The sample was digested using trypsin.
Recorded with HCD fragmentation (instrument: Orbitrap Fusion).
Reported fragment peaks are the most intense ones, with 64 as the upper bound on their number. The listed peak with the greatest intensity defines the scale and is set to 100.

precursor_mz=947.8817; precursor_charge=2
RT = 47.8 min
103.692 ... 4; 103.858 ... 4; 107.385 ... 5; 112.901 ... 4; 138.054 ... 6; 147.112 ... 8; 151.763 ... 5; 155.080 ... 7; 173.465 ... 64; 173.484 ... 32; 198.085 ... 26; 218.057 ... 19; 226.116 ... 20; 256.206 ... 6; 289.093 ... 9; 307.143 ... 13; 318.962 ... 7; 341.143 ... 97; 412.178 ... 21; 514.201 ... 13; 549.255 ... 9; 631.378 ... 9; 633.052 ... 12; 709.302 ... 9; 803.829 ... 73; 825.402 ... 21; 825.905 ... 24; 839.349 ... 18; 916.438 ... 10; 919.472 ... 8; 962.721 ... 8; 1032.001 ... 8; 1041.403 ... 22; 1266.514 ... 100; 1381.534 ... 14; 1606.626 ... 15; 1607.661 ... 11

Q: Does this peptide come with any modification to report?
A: Yes. To be listed: carbamidomethylation on C2, carbamidomethylation on C13 and carbamidomethylation on C16.

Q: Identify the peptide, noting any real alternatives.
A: GC(+57.02)APGADPQSNMC(+57.02)ELC(+57.02)K
Probability: 99%

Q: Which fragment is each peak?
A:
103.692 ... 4 ?; 103.858 ... 4 ?; 107.385 ... 5 ?; 112.901 ... 4 ?; 138.054 ... 6 ?; 147.112 ... 8 y1+; 151.763 ... 5 ?; 155.080 ... 7 int. PG; 173.465 ... 64 ?; 173.484 ... 32 ?; 198.085 ... 26 ?; 218.057 ... 19 b2+; 226.116 ... 20 int. PQ; 256.206 ... 6 ?; 289.093 ... 9 b3+; 307.143 ... 13 y2+; 318.962 ... 7 ?; 341.143 ... 97 int. DPQ; 412.178 ... 21 int. ADPQ; 514.201 ... 13 b6+; 549.255 ... 9 y4+; 631.378 ... 9 ?; 633.052 ... 12 ?; 709.302 ... 9 y5+; 803.829 ... 73 y14++; 825.402 ... 21 ?; 825.905 ... 24 ?; 839.349 ... 18 y15++; 916.438 ... 10 ?; 919.472 ... 8 ?; 962.721 ... 8 ?; 1032.001 ... 8 ?; 1041.403 ... 22 y8+; 1266.514 ... 100 y10+; 1381.534 ... 14 y11+; 1606.626 ... 15 y14+; 1607.661 ... 11 ?

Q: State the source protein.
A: Serotransferrin (H4Q32_003929, A0ABQ8MX81), residues 368 to 384; the same sequence is also encoded elsewhere (other genes: 2).